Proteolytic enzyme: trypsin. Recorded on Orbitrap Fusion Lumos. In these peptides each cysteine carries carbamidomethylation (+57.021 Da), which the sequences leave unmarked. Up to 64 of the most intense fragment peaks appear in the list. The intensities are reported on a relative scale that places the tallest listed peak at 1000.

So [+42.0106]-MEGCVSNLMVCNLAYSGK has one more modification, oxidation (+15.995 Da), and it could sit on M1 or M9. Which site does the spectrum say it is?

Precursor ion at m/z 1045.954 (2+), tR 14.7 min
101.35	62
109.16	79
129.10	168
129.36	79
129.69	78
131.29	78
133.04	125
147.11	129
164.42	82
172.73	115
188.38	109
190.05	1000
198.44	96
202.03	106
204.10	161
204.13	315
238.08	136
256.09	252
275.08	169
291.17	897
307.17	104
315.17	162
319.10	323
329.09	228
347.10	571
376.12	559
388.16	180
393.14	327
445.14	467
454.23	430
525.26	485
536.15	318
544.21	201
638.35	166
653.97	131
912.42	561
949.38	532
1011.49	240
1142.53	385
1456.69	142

Modification site M1, peptide [+42.0106]-M[+15.9949]EGCVSNLMVCNLAYSGK. Supporting ion data: b1 at 190.05, b3 at 376.12 and b8 at 949.38. Fit: M1, not M9.

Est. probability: 99%
Peak labels: 147.11 [y1]; 204.13 [y2]; 291.17 [y3]; 454.23 [y4]; 525.26 [y5]; 638.35 [y6]; 912.42 [y8]; 1011.49 [y9]; 1142.53 [y10]; 1456.69 [y13]; 190.05 [b1]; 319.10 [b2]; 376.12 [b3]; 536.15 [b4]; 949.38 [b8]; 129.10 [y1-H2O]; 275.08 [int CN]; 315.17 [int SNL]; 329.09 [int EGC-H2O]; 347.10 [int EGC]; 388.16 [int CNL]; 133.04 [immonium C(cam)]